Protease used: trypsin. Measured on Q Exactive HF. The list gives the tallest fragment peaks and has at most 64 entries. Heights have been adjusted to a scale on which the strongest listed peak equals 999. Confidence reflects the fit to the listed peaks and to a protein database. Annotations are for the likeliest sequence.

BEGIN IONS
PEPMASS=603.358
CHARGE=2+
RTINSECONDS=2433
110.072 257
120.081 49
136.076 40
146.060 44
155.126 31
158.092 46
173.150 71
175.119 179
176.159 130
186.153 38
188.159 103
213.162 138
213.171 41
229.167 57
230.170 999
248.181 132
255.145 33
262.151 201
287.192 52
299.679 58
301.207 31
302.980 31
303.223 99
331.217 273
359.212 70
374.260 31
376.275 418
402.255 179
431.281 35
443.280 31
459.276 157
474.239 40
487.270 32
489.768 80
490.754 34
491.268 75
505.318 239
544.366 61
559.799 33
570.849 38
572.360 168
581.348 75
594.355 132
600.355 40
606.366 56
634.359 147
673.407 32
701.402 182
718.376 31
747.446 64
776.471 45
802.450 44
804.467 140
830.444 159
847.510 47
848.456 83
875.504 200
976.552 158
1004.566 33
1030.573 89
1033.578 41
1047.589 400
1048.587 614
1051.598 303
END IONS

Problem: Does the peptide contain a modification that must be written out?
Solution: Yes - a TMT 6/10/11-plex tag on the N-terminus and a TMT 6/10/11-plex tag on K7.

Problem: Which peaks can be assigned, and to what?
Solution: 376.28 = y1 | 505.32 = y2 | 634.36 = y3 | 747.45 = y4 | 804.47 = y5 | 875.50 = y6 | 331.22 = b1 | 402.26 = b2 | 459.28 = b3 | 572.36 = b4 | 701.40 = b5 | 830.44 = b6 | 303.22 = a1 | 374.26 = a2 | 431.28 = a3 | 544.37 = a4 | 673.41 = a5 | 802.45 = a6 | 594.36 = precursor-H2O++ | 230.17 = tag ion

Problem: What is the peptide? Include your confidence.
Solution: [+229.1629]-TAGLEEK[+229.1629], 99%